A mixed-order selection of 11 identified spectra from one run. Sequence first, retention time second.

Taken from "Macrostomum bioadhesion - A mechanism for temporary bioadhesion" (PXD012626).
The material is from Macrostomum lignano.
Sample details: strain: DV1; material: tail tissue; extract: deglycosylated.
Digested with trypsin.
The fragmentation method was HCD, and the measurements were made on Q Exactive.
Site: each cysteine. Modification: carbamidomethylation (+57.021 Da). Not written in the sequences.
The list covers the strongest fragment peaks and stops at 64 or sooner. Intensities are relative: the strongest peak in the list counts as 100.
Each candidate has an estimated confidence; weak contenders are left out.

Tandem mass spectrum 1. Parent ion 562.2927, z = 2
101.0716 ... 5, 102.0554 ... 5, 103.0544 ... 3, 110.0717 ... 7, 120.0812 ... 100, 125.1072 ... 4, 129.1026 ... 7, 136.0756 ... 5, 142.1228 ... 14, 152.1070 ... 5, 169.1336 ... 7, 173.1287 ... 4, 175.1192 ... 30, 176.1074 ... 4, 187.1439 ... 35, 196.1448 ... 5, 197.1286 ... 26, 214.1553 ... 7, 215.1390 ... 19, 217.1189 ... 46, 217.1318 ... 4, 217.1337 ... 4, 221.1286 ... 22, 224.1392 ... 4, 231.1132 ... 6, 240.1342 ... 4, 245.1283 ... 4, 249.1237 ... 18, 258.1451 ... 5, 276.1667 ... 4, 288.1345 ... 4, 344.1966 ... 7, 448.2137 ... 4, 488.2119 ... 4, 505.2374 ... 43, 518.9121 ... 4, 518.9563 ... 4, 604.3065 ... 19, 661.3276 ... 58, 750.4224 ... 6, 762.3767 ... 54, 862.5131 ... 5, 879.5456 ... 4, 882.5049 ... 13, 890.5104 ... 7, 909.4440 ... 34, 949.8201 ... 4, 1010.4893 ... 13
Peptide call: LTFTGVGGTDR
How sure: 0.99
Other possibilities: nothing close
Peak annotations:
Imm-F 120.0812
y1 175.1192
a2 187.1439
b2-H2O 197.1286
b2 215.1390
int. TF-CO 221.1286
int. TF-H2O 231.1132
int. TGV-H2O 240.1342
int. TF 249.1237
int. TGV 258.1451
b3-H2O 344.1966
y4 448.2137
y5-NH3 488.2119
y5 505.2374
y6 604.3065
y7 661.3276
y8 762.3767
y9 909.4440
y10 1010.4893
Recorded at 34.1 min

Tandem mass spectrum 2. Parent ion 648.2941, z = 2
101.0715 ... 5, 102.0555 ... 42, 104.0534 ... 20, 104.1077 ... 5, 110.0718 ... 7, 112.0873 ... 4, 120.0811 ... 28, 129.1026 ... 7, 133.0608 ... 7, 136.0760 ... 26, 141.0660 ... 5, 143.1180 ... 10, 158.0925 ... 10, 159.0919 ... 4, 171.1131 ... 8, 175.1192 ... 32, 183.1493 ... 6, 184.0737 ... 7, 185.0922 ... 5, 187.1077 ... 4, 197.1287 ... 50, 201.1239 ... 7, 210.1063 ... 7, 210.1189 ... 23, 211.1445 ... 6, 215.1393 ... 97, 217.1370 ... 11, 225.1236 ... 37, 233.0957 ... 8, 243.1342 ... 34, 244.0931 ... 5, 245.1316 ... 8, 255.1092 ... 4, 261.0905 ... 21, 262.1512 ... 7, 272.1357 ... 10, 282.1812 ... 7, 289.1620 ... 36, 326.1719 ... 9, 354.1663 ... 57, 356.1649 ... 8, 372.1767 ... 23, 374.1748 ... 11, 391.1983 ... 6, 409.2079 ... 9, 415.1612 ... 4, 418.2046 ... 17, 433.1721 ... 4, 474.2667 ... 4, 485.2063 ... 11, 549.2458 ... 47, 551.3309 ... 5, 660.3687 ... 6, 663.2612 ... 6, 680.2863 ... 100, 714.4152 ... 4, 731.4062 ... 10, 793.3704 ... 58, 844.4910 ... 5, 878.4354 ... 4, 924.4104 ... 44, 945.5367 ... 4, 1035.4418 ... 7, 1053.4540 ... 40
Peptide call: ELEMLMMENR
How sure: 0.99
Other possibilities: nothing close
Peak annotations:
a1 102.0555
Imm-M 104.0534
Imm-R-NH3 112.0873
y1-NH3 158.0925
y1 175.1192
a2 215.1393
int. ML-CO 217.1370
b2-H2O 225.1236
int. EM-CO 233.0957
b2 243.1342
int. EN 244.0931
int. ML 245.1316
int. EM 261.0905
y2-NH3 272.1357
y2 289.1620
b3-H2O 354.1663
int. LEM-H2O 356.1649
b3 372.1767
int. LEM 374.1748
y3 418.2046
b4-H2O 485.2063
y4 549.2458
y5-NH3 663.2612
y5 680.2863
y6 793.3704
y7 924.4104
y8-H2O 1035.4418
y8 1053.4540
Recorded at 46.3 min

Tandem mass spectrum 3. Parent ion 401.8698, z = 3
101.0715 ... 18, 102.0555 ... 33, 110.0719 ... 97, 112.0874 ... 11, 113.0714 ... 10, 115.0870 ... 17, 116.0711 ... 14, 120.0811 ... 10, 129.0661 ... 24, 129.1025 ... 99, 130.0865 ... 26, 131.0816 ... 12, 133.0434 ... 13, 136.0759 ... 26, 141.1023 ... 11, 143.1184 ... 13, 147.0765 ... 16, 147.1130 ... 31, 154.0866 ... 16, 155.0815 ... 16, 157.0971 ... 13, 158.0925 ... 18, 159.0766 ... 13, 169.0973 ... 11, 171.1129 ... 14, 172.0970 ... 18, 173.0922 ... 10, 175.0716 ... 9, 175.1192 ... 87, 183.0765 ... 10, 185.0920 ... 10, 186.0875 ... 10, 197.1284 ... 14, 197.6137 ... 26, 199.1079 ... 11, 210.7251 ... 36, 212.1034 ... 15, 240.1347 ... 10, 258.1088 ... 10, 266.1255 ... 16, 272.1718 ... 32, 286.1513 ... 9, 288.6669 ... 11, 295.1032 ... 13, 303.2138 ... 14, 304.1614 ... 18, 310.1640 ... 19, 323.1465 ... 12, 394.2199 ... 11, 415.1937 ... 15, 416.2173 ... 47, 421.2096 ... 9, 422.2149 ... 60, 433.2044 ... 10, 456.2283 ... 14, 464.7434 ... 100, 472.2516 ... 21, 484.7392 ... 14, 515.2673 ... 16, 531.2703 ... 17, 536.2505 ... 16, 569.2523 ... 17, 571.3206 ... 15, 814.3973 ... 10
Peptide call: SSTPSGRPAGMR
How sure: 0.99
Other possibilities: nothing close
Peak annotations:
Imm-R-NH3 112.0874
a2 147.0765
y1-NH3 158.0925
b2 175.0716
y1 175.1192
b3-H2O 258.1088
y9^3+ 310.1640
y8^2+ 416.2173
b9^2+ 421.2096
y9-NH3^2+ 456.2283
y9^2+ 464.7434
y10^2+ 515.2673
y5 531.2703
y8-NH3 814.3973
Recorded at 16.7 min

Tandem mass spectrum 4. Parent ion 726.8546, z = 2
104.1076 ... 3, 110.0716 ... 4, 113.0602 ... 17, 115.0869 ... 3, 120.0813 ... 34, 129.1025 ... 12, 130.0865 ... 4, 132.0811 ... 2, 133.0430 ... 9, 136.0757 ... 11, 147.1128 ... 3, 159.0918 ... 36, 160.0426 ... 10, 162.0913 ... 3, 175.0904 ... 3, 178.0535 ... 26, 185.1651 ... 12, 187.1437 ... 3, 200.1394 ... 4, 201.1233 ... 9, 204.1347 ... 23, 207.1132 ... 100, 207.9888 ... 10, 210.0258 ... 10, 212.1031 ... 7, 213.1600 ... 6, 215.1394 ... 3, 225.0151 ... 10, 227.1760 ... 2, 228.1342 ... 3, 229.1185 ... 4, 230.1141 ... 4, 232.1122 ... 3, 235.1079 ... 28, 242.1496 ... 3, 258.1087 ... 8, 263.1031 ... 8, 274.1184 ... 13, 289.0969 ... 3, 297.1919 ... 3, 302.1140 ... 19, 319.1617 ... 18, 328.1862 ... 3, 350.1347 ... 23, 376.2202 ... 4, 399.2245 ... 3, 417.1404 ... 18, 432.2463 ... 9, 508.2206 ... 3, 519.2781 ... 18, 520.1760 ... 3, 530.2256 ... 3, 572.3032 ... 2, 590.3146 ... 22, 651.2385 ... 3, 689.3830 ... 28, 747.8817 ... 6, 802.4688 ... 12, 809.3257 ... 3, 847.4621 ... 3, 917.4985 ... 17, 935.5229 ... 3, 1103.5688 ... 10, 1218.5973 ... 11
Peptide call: SFDWDIVASLDGK
How sure: 0.99
Other possibilities: nothing close
Peak annotations:
Imm-F 120.0813
y1-H2O 129.1025
y1-NH3 130.0865
y1 147.1128
Imm-W 159.0918
int. IV-CO 185.1651
int. SL 201.1233
y2 204.1347
a2 207.1132
int. IV 213.1600
int. DI 229.1185
b2 235.1079
int. FD 263.1031
int. DW-CO 274.1184
int. DW 302.1140
y3 319.1617
int. DIV 328.1862
b3 350.1347
int. DIVA 399.2245
int. DWD 417.1404
y4 432.2463
y5 519.2781
int. DWDI 530.2256
y6-H2O 572.3032
y6 590.3146
b5 651.2385
y7 689.3830
y8 802.4688
y9 917.4985
y10 1103.5688
y11 1218.5973
Recorded at 58.8 min

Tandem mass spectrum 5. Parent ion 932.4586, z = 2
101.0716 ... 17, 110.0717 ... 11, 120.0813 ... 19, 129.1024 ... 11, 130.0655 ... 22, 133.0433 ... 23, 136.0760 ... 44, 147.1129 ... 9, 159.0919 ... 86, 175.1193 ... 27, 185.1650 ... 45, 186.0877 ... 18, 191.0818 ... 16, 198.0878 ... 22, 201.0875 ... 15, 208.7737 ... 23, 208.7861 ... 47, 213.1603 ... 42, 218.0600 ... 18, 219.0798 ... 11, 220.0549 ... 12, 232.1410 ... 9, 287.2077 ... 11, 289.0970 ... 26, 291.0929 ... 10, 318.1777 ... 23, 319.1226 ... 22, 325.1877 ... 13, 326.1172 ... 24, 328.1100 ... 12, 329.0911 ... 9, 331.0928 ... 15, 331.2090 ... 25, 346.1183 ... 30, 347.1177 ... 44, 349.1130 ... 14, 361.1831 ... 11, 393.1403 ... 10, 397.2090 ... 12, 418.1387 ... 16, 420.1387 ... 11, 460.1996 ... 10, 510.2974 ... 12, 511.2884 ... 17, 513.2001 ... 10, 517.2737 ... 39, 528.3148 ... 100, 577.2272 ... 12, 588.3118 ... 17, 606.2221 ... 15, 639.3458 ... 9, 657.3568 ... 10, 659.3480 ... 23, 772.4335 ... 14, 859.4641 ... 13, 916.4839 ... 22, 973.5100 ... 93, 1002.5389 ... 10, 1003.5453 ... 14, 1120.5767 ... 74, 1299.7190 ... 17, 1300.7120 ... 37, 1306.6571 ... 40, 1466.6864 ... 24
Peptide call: LVGQCWFGGSIAAGEGVR
How sure: 0.90
Other possibilities: nothing close
Peak annotations:
Imm-Q 101.0716
Imm-F 120.0813
Imm-C(cam) 133.0433
Imm-W 159.0919
y1 175.1193
a2 185.1650
b2 213.1603
y3 331.2090
int. GQC 346.1183
y5 517.2737
y6 588.3118
y7 659.3480
y8 772.4335
y9 859.4641
y10 916.4839
y11 973.5100
y12 1120.5767
y13 1306.6571
y14 1466.6864
Recorded at 49.6 min

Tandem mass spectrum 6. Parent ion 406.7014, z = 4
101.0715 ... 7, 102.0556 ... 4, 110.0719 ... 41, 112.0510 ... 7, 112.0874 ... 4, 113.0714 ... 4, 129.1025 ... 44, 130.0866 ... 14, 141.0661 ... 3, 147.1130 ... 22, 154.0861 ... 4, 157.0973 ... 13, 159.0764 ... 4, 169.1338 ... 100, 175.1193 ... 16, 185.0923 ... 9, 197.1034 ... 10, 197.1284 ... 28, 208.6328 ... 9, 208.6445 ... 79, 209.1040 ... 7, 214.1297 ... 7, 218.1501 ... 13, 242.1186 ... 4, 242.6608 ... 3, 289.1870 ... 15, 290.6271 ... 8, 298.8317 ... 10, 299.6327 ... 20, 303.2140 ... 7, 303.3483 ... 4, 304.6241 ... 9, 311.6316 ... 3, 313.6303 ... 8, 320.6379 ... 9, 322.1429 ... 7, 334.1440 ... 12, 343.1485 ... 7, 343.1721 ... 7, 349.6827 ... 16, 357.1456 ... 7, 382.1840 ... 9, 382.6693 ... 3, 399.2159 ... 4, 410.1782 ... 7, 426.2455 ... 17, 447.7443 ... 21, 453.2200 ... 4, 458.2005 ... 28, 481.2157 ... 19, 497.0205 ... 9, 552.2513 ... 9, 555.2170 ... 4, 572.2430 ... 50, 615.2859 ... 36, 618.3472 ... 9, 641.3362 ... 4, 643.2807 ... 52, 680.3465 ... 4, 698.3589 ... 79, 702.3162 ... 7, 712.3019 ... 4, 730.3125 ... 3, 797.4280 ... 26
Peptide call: GREDNASPVGSQHAAK
How sure: 0.99
Other possibilities: nothing close
Peak annotations:
Imm-Q 101.0715
Imm-E 102.0556
Imm-H 110.0719
Imm-R-NH3 112.0874
y1-H2O 129.1025
y1-NH3 130.0866
int. AS-H2O 141.0661
y1 147.1130
int. VG 157.0973
int. AS 159.0764
int. PV-CO 169.1338
int. SP 185.0923
b2-NH3 197.1034
int. PV 197.1284
int. HA 209.1040
b2 214.1297
y2 218.1501
y3 289.1870
y9^3+ 298.8317
b6-NH3^2+ 313.6303
b6^2+ 322.1429
b3 343.1721
y7^2+ 349.6827
b7-NH3^2+ 357.1456
y8^2+ 399.2159
int. GSQH 410.1782
y4 426.2455
y9^2+ 447.7443
b4 458.2005
b5-NH3 555.2170
b5 572.2430
a6 615.2859
y6 641.3362
b6 643.2807
y7-H2O 680.3465
y7 698.3589
a7 702.3162
b7-H2O 712.3019
b7 730.3125
y8 797.4280
Recorded at 14.1 min

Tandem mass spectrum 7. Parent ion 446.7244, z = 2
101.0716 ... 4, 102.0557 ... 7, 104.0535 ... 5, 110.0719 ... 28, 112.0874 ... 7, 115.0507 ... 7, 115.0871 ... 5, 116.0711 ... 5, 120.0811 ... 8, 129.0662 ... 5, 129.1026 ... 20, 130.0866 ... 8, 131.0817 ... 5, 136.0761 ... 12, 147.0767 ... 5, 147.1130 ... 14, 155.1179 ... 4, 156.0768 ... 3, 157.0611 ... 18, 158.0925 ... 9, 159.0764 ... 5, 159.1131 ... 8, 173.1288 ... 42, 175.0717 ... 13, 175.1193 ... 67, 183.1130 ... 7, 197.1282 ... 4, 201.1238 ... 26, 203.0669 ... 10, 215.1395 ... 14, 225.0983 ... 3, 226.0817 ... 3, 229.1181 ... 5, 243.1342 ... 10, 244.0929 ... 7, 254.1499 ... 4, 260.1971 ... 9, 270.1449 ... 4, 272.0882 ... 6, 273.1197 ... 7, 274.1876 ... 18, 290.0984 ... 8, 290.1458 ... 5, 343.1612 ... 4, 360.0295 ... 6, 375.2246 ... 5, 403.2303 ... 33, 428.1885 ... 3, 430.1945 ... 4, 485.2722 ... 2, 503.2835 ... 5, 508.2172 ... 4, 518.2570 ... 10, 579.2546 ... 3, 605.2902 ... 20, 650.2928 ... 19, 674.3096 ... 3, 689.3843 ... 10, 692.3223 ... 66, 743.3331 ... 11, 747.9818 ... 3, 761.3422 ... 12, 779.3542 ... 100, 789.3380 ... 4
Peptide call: ISSSDIDR
How sure: 0.99
Other possibilities: nothing close
Peak annotations:
Imm-R-NH3 112.0874
int. SS-CO 147.0767
int. SS-H2O 157.0611
y1-NH3 158.0925
a2 173.1288
int. SS 175.0717
y1 175.1193
b2-H2O 183.1130
b2 201.1238
int. SD 203.0669
int. DI 229.1181
b3-H2O 270.1449
int. SSD-H2O 272.0882
y2-NH3 273.1197
int. SSD 290.0984
y2 290.1458
y3 403.2303
y4 518.2570
y5 605.2902
y6-H2O 674.3096
y6 692.3223
y7-H2O 761.3422
y7 779.3542
Recorded at 21.5 min

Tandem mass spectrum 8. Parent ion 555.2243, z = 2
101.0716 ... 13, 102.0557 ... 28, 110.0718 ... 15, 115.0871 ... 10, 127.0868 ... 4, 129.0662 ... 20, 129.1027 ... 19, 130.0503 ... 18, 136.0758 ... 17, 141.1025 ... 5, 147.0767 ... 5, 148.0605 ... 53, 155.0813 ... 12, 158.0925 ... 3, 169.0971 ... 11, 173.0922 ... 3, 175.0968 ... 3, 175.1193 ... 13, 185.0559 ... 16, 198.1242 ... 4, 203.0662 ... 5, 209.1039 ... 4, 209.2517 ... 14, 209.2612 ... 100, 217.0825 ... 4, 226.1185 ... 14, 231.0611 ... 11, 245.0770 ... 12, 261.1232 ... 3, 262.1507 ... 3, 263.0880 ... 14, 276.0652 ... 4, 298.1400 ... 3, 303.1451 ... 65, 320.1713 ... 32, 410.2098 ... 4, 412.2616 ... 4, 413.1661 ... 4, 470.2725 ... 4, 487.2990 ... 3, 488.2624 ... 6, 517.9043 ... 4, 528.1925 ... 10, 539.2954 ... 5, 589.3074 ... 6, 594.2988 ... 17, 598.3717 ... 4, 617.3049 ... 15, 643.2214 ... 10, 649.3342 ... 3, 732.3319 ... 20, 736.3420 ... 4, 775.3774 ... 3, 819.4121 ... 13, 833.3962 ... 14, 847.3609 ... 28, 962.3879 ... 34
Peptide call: YRPAEDDDE
How sure: 0.99
Other possibilities: nothing close
Peak annotations:
Imm-E 102.0557
y1-H2O 130.0503
Imm-Y 136.0758
int. PA-CO 141.1025
y1 148.0605
int. PA 169.0971
int. DD-CO 203.0662
int. DD 231.0611
y2-H2O 245.0770
y2 263.0880
int. PAE 298.1400
b2-NH3 303.1451
b2 320.1713
int. PAED 413.1661
b4 488.2624
int. PAEDD 528.1925
a5 589.3074
b5 617.3049
int. PAEDDD 643.2214
b6 732.3319
b7 847.3609
b8 962.3879
Recorded at 18.1 min

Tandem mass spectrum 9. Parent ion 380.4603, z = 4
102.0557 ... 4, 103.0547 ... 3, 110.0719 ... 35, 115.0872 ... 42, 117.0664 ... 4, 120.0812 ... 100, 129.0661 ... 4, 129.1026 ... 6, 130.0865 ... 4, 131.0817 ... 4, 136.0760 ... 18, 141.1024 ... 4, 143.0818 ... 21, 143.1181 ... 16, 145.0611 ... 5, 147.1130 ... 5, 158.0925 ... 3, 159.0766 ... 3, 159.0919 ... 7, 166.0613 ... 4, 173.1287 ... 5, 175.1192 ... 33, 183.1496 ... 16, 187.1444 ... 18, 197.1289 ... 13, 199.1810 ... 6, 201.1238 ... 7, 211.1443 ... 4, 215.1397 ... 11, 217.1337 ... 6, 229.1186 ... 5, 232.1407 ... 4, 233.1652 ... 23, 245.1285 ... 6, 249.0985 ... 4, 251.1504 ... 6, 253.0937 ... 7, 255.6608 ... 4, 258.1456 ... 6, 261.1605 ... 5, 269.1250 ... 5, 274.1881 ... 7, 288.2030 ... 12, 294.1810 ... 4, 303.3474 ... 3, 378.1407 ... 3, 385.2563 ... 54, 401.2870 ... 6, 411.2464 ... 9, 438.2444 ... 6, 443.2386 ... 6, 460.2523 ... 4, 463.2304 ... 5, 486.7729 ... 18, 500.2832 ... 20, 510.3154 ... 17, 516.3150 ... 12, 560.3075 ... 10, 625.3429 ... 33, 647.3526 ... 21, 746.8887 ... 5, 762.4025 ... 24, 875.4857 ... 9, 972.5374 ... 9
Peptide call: AASGIFPLHDVHVR
How sure: 0.99
Other possibilities: nothing close
Peak annotations:
Imm-H 110.0719
a2 115.0872
int. SG-CO 117.0664
Imm-F 120.0812
int. AS-CO 131.0817
b2 143.0818
int. SG 145.0611
y1-NH3 158.0925
int. AS 159.0766
y1 175.1192
int. PL-CO 183.1496
int. PL 211.1443
int. FP-CO 217.1337
int. IF-CO 233.1652
int. FP 245.1285
int. LH 251.1504
int. HD 253.0937
y4^2+ 255.6608
int. SGI 258.1456
int. IF 261.1605
b4-H2O 269.1250
y2 274.1881
y3 411.2464
y7^2+ 438.2444
int. PLHD 463.2304
y8^2+ 486.7729
y4 510.3154
y9^2+ 560.3075
y5 625.3429
y6 762.4025
y7 875.4857
y8 972.5374
Recorded at 36.7 min

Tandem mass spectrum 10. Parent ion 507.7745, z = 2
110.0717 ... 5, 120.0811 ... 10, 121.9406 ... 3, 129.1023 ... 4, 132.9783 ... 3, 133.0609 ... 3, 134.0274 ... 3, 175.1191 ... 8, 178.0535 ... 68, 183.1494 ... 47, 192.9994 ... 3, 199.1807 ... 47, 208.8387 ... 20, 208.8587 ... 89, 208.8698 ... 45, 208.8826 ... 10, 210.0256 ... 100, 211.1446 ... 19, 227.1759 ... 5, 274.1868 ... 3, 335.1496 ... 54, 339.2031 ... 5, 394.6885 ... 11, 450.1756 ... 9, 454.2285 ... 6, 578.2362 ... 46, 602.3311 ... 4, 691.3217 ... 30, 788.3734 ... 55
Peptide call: LLPLQDCR
How sure: 0.99
Other possibilities: nothing close
Peak annotations:
y1 175.1191
a2 199.1807
b2 227.1759
y2 335.1496
int. PLQ 339.2031
y6^2+ 394.6885
y3 450.1756
int. PLQD 454.2285
y4 578.2362
y5 691.3217
y6 788.3734
Recorded at 33.7 min

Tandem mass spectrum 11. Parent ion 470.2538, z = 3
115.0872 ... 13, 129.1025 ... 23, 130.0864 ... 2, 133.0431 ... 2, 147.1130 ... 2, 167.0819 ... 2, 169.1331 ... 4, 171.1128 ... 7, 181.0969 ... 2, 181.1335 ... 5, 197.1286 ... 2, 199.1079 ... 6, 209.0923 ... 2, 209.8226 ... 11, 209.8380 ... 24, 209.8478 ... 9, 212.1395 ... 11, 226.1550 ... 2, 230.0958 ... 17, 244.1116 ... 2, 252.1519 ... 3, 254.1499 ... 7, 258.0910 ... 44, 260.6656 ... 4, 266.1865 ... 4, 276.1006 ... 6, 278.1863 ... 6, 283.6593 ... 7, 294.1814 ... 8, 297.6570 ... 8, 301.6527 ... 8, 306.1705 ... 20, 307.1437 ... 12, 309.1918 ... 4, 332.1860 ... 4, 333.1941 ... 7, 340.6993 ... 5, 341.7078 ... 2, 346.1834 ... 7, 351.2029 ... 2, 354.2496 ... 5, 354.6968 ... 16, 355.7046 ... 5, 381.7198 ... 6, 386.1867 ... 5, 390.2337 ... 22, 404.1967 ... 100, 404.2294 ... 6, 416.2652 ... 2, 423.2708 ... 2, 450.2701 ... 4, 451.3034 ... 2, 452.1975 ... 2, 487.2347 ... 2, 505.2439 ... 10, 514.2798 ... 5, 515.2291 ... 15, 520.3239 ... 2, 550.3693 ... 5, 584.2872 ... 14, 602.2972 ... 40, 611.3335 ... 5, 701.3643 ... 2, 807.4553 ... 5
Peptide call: KKPCPPVPTPCK
How sure: 0.99
Other possibilities: nothing close
Peak annotations:
b2^2+ 129.1025
y1-NH3 130.0864
Imm-C(cam) 133.0431
y1 147.1130
int. PV-CO 169.1331
int. PT-CO 171.1128
int. PT-H2O 181.0969
int. PV 197.1286
int. PT 199.1079
int. KP 226.1550
int. PC-CO 230.0958
int. PC 258.0910
int. PPV 294.1814
b5-NH3^2+ 297.6570
y5^2+ 301.6527
b5^2+ 306.1705
y2 307.1437
b6-NH3^2+ 346.1834
b3 354.2496
b6^2+ 354.6968
y3-H2O 386.1867
y3 404.1967
b7^2+ 404.2294
int. PCPP 452.1975
y4-H2O 487.2347
y4 505.2439
b4 514.2798
y5-H2O 584.2872
y5 602.2972
b5 611.3335
y6 701.3643
b7 807.4553
Recorded at 19.7 min